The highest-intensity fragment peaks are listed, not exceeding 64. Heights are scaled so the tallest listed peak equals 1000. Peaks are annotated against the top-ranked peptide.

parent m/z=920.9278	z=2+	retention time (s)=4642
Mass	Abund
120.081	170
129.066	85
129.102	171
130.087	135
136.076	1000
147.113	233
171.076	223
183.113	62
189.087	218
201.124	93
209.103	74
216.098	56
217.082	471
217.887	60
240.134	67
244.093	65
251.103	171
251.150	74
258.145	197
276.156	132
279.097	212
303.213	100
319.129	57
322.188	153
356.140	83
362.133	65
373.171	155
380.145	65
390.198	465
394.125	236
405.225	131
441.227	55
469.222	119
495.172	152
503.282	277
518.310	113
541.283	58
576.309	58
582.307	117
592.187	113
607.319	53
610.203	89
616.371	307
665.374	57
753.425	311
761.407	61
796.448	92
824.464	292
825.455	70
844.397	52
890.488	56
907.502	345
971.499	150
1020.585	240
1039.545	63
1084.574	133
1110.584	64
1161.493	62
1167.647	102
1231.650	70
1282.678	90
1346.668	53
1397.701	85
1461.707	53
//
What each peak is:
y1: 147.113
y2: 276.156
y3: 390.198
y4: 503.282
y5: 616.371
y6: 753.425
y7: 824.464
y8: 971.499
y9: 1084.574
y10: 1231.650
y11: 1346.668
y12: 1461.707
b2: 217.082
b3: 380.145
b4: 495.172
b5: 610.203
y1-H2O: 129.102
y1-NH3: 130.087
y2-H2O: 258.145
y3-NH3: 373.171
y8-CH4SO: 907.502
y9-CH4SO: 1020.585
y10-CH4SO: 1167.647
y10-H2O^2: 607.319
y11-CH4SO: 1282.678
y12-CH4SO: 1397.701
b3-H2O: 362.133
b5-H2O: 592.187
a2: 189.087
int. AH: 209.103
int. NE-CO: 216.098
int. NE: 244.093
int. DY-CO: 251.103
int. HL: 251.150
int. DY: 279.097
int. AHL: 322.188
int. M(ox)AH: 356.140
int. DYD: 394.125
int. LM(ox)AH: 469.222
F immonium: 120.081
Y immonium: 136.076
Plausible peptides: {"TDYDN(deam)FLM(ox)AHLINEK": "99%"}
PTMs: deamidation on N5 and oxidation on M8
Calculated monoisotopic mass: 1839.8349 Da
Error: +3.3 ppm
Share of listed intensity explained: 80%
Measured neutral mass: 1839.841 Da

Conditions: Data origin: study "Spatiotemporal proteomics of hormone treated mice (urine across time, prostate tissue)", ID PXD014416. The origin of the sample is Mus musculus. Urine: 3 kDa filter, urea in-solution trypsin digestion, C18 desalting. Prostate: SDS/deoxycholate homogenization, 30 kDa filter-aided trypsin digestion, SCX and C18 cleanup. NanoLC C18, Q Exactive HF, top-15 DDA HCD, label-free. Conditions of this sample: material: urine; treatment: untreated (before hormone pellet); time: 0 weeks. Enzyme: trypsin. Note that fragmentation was by HCD.